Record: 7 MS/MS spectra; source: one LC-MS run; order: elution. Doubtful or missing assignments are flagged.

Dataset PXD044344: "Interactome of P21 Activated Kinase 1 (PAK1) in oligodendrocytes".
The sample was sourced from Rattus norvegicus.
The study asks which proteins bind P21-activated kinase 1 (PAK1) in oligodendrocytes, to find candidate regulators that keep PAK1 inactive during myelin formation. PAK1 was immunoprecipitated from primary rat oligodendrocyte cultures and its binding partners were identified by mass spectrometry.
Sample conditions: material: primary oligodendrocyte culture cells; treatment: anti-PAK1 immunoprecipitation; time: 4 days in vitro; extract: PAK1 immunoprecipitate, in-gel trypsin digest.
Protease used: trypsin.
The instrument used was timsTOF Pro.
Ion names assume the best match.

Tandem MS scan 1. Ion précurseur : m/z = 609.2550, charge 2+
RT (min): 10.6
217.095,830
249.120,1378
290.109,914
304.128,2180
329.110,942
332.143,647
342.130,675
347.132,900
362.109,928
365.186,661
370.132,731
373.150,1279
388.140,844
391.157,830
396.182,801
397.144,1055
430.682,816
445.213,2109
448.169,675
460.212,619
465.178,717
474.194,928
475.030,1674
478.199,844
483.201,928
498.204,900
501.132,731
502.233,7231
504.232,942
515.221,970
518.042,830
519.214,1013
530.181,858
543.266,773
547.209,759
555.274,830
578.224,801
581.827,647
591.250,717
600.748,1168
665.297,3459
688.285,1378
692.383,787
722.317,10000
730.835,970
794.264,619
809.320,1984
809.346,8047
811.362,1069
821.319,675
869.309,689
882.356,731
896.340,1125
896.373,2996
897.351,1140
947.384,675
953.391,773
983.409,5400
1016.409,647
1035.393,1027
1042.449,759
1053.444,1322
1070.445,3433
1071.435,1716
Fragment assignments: 445.213 (y5), 502.233 (y6 +G), 665.297 (y7 +Y), 722.317 (y8 +G), 809.346 (y9 +S), 896.373 (y10 +S), 983.409 (y11 +S), 1070.445 (y12 +S), 483.201 (y11-H2O²⁺), 217.095 (b2-H2O), 304.128 (b3-H2O), 391.157 (b4-H2O), 600.748 (prec-NH3²⁺)
Candidate: FSSSSGYGGGS[Dehydrated]SR
Reliability: 0.45
Could also be: FSSSSGYGGGSS[Dehydrated]R (0.45)

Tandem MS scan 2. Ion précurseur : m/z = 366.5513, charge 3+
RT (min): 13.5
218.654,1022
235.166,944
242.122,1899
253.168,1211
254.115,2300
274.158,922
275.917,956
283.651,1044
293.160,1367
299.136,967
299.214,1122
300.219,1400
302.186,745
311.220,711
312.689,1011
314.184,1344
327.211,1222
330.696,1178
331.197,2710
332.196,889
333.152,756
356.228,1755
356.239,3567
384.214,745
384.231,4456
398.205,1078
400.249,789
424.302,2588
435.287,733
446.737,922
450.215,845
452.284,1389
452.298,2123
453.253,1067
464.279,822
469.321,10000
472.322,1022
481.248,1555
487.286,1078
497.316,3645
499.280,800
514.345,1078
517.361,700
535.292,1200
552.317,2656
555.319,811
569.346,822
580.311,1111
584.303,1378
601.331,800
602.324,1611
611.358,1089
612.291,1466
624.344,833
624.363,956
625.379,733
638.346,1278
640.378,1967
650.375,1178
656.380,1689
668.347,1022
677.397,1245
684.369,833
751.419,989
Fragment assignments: 331.197 (y3 +SPK), 487.286 (y5 +GV), 601.331 (y6 +N), 464.279 (y9²⁺ +RGI), 327.211 (b2 +[Carbamidomethyl]-IR), 384.231 (b3 +G), 497.316 (b4 +I), 611.358 (b5 +N), 584.303 (y6-NH3), 650.375 (b6-H2O), 299.214 (a2), 356.239 (a3), 469.321 (a4)
Candidate: [Carbamidomethyl]-IRGINGVSPK
Reliability: 0.85
Monoisotopic mass: 1096.6353 Da
Mass error: -2.9 ppm
Intensity explained: 35%
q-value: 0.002

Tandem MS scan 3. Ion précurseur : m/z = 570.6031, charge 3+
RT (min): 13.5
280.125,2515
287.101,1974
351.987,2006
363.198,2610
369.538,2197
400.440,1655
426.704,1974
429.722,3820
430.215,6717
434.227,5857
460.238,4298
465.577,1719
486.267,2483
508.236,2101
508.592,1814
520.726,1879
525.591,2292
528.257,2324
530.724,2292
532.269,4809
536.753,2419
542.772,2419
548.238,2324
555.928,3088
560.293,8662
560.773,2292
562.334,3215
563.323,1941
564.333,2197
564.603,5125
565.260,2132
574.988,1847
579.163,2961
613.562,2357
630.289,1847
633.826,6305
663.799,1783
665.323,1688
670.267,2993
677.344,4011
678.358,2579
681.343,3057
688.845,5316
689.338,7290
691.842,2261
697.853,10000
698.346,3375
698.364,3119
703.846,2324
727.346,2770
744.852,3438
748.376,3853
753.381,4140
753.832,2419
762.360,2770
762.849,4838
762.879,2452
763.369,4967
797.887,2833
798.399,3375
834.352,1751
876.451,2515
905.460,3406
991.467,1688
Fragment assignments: 363.198 (y3 +STR), 434.227 (y4 +A), 562.334 (y5 +K), 876.451 (y8 +QAD), 991.467 (y9 +D), 560.293 (y10²⁺ +K), 633.826 (y11²⁺ +F), 697.853 (y12²⁺ +Q), 797.887 (y14²⁺ +AE), 834.352 (b7), 429.722 (y8-H2O²⁺), 430.215 (y8-NH3²⁺), 688.845 (y12-H2O²⁺), 689.338 (y12-NH3²⁺), 753.381 (y13-H2O²⁺), 508.236 (b9-H2O²⁺), 630.289 (b11-NH3²⁺), 564.603 (prec-H2O³⁺)
Candidate: N[Deamidated]AEQFKDQADKASTR
Reliability: 0.85
Could also be: NAEQ[Deamidated]FKDQADKASTR (0.10)
Monoisotopic mass: 1708.8016 Da
Mass error: -8.3 ppm
Intensity explained: 40%

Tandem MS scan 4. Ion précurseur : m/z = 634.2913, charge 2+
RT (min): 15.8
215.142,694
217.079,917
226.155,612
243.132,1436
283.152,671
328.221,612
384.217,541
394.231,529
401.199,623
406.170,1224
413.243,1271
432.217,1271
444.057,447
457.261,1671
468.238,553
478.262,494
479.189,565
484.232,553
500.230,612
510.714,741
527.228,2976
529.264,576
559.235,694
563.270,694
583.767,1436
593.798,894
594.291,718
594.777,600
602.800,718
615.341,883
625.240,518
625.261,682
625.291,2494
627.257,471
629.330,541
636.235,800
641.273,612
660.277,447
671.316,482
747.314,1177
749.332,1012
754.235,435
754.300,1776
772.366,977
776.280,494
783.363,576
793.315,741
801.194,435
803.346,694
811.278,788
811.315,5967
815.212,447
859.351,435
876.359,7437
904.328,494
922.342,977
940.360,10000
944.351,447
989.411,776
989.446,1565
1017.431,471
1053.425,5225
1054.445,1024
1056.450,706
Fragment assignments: 625.261 (y5), 754.300 (y6 +E), 811.315 (y7 +G), 406.170 (y7²⁺), 940.360 (y8 +E), 1053.425 (y9 +L), 527.228 (y9²⁺), 583.767 (y10²⁺ +L), 215.142 (b2 +TL), 328.221 (b3 +L), 457.261 (b4 +E), 772.366 (b7 +GEE), 432.217 (y4-CH4SO), 479.189 (y4-NH3), 793.315 (y7-H2O), 876.359 (y8-CH4SO), 922.342 (y8-H2O), 989.446 (y9-CH4SO), 625.291 (prec-H2O²⁺), 217.079 (internal-ES), 243.132 (internal-LE)
Candidate: TLLEGEESRM[Oxidation]S
Reliability: 0.99
Monoisotopic mass: 1266.5762 Da
Mass error: -6.4 ppm
Intensity explained: 65%
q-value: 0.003

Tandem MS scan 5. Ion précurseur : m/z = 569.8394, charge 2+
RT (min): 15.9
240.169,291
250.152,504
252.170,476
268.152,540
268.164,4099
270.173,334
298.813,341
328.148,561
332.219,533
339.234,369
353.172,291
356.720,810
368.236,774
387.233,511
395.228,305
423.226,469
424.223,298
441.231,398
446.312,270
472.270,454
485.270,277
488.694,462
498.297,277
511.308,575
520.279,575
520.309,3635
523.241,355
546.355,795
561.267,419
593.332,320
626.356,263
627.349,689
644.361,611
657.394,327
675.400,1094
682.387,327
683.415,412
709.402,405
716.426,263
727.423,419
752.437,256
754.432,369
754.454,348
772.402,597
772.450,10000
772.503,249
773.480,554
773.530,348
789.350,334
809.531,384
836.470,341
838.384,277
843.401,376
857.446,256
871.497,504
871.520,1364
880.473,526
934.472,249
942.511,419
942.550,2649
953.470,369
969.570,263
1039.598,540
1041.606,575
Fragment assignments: 546.355 (y4), 675.400 (y5 +E), 772.450 (y6 +P), 871.520 (y7 +V), 942.550 (y8 +A), 1039.598 (y9 +P), 520.309 (y9²⁺), 268.164 (b3 +VPA), 593.332 (b6 +VPE), 657.394 (y5-H2O), 754.454 (y6-H2O), 511.308 (y9-H2O²⁺), 250.152 (b3-H2O), 240.169 (a3), 328.148 (internal-PET), 441.231 (internal-PETL)
Candidate: VPAVPETLK[Carbamidomethyl]K
Reliability: 0.65

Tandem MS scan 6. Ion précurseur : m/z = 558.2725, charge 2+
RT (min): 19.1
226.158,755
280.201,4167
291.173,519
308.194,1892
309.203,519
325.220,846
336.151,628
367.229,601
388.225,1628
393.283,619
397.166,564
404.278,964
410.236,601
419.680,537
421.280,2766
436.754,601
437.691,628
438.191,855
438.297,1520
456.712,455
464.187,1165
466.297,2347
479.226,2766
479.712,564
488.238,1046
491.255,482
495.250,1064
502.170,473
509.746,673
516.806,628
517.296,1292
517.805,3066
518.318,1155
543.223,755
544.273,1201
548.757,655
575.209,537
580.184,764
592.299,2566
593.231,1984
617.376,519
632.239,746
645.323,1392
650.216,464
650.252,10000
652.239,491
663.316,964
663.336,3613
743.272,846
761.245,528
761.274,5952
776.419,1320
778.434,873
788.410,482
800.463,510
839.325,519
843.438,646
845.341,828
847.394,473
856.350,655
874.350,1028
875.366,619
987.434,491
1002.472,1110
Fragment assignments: 464.187 (y3 +EC[Carbamidomethyl]R), 593.231 (y4 +E), 650.252 (y5 +G), 761.274 (y6 +E[Dehydrated]), 874.350 (y7 +L), 437.691 (y7²⁺), 987.434 (y8 +L), 466.297 (b4), 575.209 (y4-H2O), 632.239 (y5-H2O), 743.272 (y6-H2O), 856.350 (y7-H2O)
Candidate: KLLE[Dehydrated]GEEC[Carbamidomethyl]R
Reliability: 0.90
Monoisotopic mass: 1114.5441 Da
Mass error: -12.2 ppm
Intensity explained: 32%
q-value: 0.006

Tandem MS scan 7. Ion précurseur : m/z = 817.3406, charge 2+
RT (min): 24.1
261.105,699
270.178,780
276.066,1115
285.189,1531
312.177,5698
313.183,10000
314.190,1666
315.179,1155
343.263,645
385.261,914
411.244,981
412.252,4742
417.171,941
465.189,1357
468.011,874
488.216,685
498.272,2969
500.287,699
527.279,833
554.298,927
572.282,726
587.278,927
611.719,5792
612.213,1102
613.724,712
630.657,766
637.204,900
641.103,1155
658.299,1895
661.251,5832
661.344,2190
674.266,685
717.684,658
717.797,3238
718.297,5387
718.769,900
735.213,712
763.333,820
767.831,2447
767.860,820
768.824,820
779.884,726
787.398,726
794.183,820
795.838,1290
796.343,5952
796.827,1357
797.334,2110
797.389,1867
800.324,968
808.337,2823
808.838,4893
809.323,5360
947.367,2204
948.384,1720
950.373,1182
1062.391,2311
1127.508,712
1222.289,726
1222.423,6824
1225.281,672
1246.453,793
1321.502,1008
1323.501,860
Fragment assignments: 312.177 (y2 +HR), 411.244 (y3 +V), 498.272 (y4 +S), 658.299 (y5 +C[Carbamidomethyl]), 947.367 (y7 +EC[Carbamidomethyl]), 1062.391 (y8 +D), 1222.423 (y9 +C[Carbamidomethyl]), 611.719 (y9²⁺), 1321.502 (y10 +V), 661.251 (y10²⁺), 717.797 (y11²⁺ +L), 313.183 (b3 +[Carbamyl]-GVL), 412.252 (b4 +V), 572.282 (b5 +C[Carbamidomethyl]), 800.324 (y6-H2O), 465.189 (y7-H2O²⁺), 285.189 (a3), 808.337 (prec-H2O²⁺), 808.838 (prec-NH3²⁺), 488.216 (internal-LVC[Carbamidomethyl]D), 718.297 (y11²⁺ M+1)
Candidate: [Carbamyl]-GVLVC[Carbamidomethyl]DEC[Carbamidomethyl]C[Carbamidomethyl]SVHR
Reliability: 0.90
Monoisotopic mass: 1632.6807 Da
Mass error: -8.6 ppm
Intensity explained: 57%
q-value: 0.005